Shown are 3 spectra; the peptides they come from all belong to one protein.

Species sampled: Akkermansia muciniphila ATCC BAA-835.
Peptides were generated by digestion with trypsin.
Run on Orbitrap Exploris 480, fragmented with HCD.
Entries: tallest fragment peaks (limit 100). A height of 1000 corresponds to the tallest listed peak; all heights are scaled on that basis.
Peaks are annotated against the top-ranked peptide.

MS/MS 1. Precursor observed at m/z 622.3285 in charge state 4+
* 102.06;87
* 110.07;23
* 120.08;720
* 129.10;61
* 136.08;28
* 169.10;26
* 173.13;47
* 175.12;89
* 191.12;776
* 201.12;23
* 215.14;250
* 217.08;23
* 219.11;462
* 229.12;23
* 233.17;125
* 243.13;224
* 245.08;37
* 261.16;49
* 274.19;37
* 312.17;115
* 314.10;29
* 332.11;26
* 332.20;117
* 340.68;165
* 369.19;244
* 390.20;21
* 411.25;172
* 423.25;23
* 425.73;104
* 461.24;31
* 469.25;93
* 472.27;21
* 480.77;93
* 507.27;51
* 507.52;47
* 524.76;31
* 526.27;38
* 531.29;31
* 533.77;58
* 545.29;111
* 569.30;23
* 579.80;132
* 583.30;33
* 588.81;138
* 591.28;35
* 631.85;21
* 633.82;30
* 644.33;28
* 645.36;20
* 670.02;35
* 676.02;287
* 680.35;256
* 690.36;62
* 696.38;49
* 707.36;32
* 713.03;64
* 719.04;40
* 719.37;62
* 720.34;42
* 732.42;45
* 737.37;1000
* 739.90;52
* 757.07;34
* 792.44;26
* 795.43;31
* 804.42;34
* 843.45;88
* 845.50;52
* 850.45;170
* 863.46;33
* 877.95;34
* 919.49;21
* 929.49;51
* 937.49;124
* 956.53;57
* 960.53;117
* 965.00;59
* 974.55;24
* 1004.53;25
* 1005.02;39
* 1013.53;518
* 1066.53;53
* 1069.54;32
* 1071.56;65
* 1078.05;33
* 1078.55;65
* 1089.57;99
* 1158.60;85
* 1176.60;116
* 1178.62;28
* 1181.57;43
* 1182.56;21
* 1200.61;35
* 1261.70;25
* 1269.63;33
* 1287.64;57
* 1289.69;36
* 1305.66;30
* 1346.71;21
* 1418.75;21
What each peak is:
102.06,imm(E)
110.07,imm(H)
120.08,imm(F)
169.10,int. PA
173.13,int. SL-CO
175.12,y1
191.12,a2
201.12,int. SL
215.14,int. IE-CO
217.08,int. ES
219.11,b2
229.12,int. LD
233.17,int. FI-CO
243.13,int. IE
245.08,int. DE
261.16,int. FI
274.19,y2
312.17,y5++
314.10,int. DES-H2O
332.11,int. DES
332.20,b3
340.68,y6++
369.19,y7++
390.20,int. FIE
411.25,y3
425.73,y8++
461.24,b4
469.25,y9++
472.27,int. PAFR
524.76,y10-H2O++
526.27,y4
533.77,y10++
591.28,y11++
676.02,y18+++
680.35,y6
719.04,y19+++
720.34,y7-NH3
732.42,int. PAFRLF
737.37,y7
850.45,y8
929.49,y16++
937.49,y9
965.00,y17++
1004.53,y18-H2O++
1005.02,y18-NH3++
1013.53,y18++
1066.53,y10
1069.54,y19-NH3++
1078.05,y19++
1078.55,y19++ iso1
Top candidate: AFIEPAFRLFLDESLGGPDHVR (confident)

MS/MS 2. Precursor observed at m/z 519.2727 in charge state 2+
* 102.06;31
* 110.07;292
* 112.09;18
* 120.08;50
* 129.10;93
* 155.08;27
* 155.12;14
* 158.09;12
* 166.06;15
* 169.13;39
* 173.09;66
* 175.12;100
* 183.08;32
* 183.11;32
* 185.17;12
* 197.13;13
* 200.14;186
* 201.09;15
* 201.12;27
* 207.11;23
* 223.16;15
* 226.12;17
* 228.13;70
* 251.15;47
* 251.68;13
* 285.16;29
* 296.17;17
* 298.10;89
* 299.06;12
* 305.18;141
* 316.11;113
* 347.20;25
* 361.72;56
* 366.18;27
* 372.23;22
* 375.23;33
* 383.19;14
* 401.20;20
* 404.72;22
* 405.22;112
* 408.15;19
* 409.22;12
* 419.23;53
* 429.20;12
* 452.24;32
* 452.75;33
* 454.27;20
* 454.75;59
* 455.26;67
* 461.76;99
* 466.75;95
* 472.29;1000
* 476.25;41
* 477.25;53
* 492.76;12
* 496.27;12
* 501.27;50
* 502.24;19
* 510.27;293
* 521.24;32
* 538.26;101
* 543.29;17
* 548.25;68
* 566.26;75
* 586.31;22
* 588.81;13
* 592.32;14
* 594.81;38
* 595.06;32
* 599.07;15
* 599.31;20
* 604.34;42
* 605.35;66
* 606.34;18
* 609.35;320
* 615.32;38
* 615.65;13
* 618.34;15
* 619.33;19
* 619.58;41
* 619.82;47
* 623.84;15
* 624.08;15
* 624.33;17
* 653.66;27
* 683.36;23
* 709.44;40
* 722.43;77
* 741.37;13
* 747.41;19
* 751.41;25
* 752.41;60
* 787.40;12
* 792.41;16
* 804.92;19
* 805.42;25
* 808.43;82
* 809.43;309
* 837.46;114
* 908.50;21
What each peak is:
102.06,a1
110.07,imm(H)
112.09,imm(R-NH3)
158.09,y1-NH3
173.09,a2
175.12,y1
183.08,b2-H2O
183.11,int. SL-H2O
201.09,b2
201.12,int. SL
223.16,int. LH-CO
228.13,y4-NH3++
251.15,int. LH
296.17,y5-H2O++
298.10,b3-H2O
305.18,y5++
316.11,b3
361.72,y6++
366.18,int. DLH
375.23,y3
401.20,a4
419.23,y7++
429.20,b4
454.27,y4-H2O
454.75,y8++
455.26,y4-NH3
472.29,y4
510.27,prec-H2O++
538.26,a5
548.25,b5-H2O
566.26,b5
592.32,y5-NH3
609.35,y5
722.43,y6
837.46,y7
908.50,y8
Top candidate: EADLHPSLR (confident)

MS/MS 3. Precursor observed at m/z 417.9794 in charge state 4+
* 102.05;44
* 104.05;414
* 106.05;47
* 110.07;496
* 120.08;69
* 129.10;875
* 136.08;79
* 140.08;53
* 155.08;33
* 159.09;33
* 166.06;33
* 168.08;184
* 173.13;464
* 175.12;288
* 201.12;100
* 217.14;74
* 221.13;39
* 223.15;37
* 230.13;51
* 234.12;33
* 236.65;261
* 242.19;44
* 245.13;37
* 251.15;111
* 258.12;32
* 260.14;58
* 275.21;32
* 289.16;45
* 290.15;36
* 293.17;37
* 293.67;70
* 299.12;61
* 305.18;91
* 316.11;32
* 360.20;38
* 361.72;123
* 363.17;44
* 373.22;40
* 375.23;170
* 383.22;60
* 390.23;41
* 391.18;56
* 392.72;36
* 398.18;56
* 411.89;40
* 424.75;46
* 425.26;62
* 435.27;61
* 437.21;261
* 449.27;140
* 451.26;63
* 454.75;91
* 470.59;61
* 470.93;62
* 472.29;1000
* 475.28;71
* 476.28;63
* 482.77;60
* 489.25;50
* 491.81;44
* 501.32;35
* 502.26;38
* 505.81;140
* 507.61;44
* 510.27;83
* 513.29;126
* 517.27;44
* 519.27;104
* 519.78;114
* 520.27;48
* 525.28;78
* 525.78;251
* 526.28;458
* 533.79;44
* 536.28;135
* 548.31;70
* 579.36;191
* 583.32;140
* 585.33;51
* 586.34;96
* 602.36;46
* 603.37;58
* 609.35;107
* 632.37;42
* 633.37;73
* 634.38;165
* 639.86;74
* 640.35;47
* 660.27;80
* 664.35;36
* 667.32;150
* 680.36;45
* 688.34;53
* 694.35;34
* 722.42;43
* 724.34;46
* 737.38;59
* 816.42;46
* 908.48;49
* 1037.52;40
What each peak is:
102.05,imm(E)
104.05,imm(M)
110.07,imm(H)
175.12,y1
236.65,y4++
260.14,b2
305.18,y5++
316.11,int. EAD
361.72,y6++
375.23,y3
391.18,b3
437.21,int. ADLH
454.75,y8++
470.59,y12+++
470.93,y12+++ iso1
472.29,y4
501.32,int. KMLK
510.27,y9-H2O++
513.29,y13+++
519.27,y9++
583.32,y10++
609.35,y5
632.37,b5
639.86,y11++
722.42,y6
Top candidate: MKMLKEADLHPSLR (confident)

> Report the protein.
Transcriptional regulator, TetR family (Amuc_0377, B2UNA4).

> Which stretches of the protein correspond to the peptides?
MKMLKEADLHPSLR (78-91), EADLHPSLR (83-91), AFIEPAFRLFLDESLGGPDHVR (96-117).

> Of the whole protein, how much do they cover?
The peptides include 36 of the 224 residues of the protein (16%).